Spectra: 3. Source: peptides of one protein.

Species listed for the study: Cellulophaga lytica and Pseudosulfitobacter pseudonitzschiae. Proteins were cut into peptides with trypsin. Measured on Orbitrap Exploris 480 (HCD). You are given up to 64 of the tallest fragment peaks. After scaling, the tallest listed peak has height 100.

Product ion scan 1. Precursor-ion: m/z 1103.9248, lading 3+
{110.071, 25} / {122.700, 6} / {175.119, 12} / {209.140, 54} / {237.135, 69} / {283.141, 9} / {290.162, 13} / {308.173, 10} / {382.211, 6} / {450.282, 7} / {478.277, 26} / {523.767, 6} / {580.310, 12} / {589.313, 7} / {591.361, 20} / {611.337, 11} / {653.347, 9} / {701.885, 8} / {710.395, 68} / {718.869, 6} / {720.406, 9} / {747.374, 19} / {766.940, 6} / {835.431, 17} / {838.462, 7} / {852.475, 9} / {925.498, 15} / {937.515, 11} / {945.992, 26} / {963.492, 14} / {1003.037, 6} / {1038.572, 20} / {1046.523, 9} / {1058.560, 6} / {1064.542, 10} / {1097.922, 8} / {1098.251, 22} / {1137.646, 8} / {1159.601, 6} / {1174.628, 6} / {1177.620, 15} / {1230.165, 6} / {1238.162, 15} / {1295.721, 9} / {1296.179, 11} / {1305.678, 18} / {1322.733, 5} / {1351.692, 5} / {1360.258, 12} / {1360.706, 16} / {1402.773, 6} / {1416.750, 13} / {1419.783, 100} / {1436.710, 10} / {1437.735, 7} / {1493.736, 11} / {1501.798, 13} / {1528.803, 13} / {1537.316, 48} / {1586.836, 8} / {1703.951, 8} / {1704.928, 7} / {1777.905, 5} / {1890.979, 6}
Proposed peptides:
1. HVAGLIEDGATLQMGIGNIPNAVLSNLGNHKR | 99%
Fragment assignments:
mz,ion
110.071,Imm-H
175.119,y1
209.140,a2
237.135,b2
283.141,internal-PNA
290.162,b3-H2O
308.173,b3
382.211,internal-GNIP
450.282,a5
478.277,b5
523.767,b11-H2O++
580.310,b12-H2O++
589.313,b12++
591.361,b6
611.337,y5
653.347,b13++
701.885,y13-NH3++
710.395,y13++
718.869,b14++
720.406,b7
747.374,b15++
766.940,y14++
835.431,b8
838.462,y7
852.475,y16++
925.498,y8
937.515,y18++
945.992,b19++
963.492,b10
1003.037,y19++
1038.572,y9
1046.523,b11-H2O
1058.560,y20-NH3++
1064.542,b11
1097.922,p-H2O+++
1098.251,p-NH3+++
1137.646,y10
1159.601,b12-H2O
1177.620,b12
1238.162,y24++
1305.678,b13
1322.733,y12
1351.692,y26-NH3++
1402.773,y13-NH3
1416.750,y27++
1419.783,y13
1436.710,b14
1493.736,b15
1501.798,y29++
1528.803,y30-NH3++
1537.316,y30++
1586.836,y31++
1703.951,y16
1777.905,b18
1890.979,b19

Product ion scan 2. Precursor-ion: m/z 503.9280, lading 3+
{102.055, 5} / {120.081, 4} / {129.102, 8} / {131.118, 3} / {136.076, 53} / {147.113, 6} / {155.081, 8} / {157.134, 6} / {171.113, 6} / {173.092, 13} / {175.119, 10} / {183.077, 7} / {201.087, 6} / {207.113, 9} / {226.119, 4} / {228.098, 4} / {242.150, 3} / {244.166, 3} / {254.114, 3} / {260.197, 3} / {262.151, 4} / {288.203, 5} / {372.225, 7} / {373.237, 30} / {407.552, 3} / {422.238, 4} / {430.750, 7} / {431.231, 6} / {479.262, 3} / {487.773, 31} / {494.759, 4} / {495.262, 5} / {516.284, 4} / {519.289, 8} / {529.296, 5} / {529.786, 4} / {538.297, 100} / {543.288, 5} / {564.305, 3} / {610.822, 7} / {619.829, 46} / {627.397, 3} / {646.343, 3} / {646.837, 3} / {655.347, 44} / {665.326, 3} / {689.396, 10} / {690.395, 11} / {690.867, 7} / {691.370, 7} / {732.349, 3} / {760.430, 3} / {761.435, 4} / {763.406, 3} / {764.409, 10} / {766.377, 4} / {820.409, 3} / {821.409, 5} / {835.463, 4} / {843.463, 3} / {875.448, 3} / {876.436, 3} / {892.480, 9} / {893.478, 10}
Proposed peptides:
1. EAAYTNDTSIIRR | 99%
Fragment assignments:
mz,ion
102.055,a1
136.076,Imm-Y
173.092,a2
175.119,y1
183.077,b2-H2O
201.087,b2
254.114,b3-H2O
373.237,y6++
422.238,y7-NH3++
430.750,y7++
479.262,y8-NH3++
487.773,y8++
529.296,y9-H2O++
529.786,y9-NH3++
538.297,y9++
610.822,y10-H2O++
619.829,y10++
627.397,y5-NH3
646.343,y11-H2O++
646.837,y11-NH3++
655.347,y11++
690.867,y12++
691.370,y12++ iso1
843.463,y7-NH3

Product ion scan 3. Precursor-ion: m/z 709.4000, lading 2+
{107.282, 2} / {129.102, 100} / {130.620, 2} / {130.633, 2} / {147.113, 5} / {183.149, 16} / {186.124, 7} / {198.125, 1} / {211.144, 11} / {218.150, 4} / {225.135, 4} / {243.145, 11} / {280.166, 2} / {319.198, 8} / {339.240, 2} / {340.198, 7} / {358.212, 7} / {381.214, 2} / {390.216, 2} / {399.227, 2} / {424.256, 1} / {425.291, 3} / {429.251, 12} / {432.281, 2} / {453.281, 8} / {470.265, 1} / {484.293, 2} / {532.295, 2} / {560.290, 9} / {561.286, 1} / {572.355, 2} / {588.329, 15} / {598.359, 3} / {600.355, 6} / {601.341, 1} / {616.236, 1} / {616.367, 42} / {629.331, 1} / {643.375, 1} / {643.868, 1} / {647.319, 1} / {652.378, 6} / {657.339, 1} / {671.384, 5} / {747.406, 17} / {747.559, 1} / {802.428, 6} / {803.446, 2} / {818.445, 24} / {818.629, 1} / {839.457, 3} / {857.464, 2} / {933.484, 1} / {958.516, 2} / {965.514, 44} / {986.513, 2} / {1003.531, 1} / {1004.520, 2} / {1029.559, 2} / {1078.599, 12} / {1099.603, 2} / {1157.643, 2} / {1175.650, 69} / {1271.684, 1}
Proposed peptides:
1. GGKPIFAMPSITAK | 99%
Fragment assignments:
mz,ion
129.102,y1-H2O
147.113,y1
183.149,internal-PI-CO
186.124,internal-GK
211.144,internal-PI
218.150,y2
225.135,b3-H2O
243.145,b3
319.198,y3
339.240,internal-KPI
340.198,b4
358.212,internal-PIF
399.227,internal-PSIT
425.291,a5
429.251,internal-PIFA
432.281,y4
453.281,b5
470.265,internal-PSITA
560.290,internal-PIFAM
572.355,a6
588.329,y11++
598.359,y6-H2O
600.355,b6
616.367,y6
643.375,y12-H2O++
643.868,y12-NH3++
652.378,y12++
657.339,internal-PIFAMP
671.384,b7
747.406,y7
802.428,b8
818.445,y8
958.516,a10
965.514,y9
986.513,b10
1078.599,y10
1099.603,b11
1157.643,y11-H2O
1175.650,y11
1271.684,b13

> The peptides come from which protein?
Acetyl-CoA hydrolase/transferase (Celly_2056, F0REA3, Cellulophaga lytica).

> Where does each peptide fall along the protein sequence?
HVAGLIEDGATLQMGIGNIPNAVLSNLGNHKR (193-224), EAAYTNDTSIIRR (282-294), GGKPIFAMPSITAK (341-354).

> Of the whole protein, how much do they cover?
59 out of 422 residues (14%).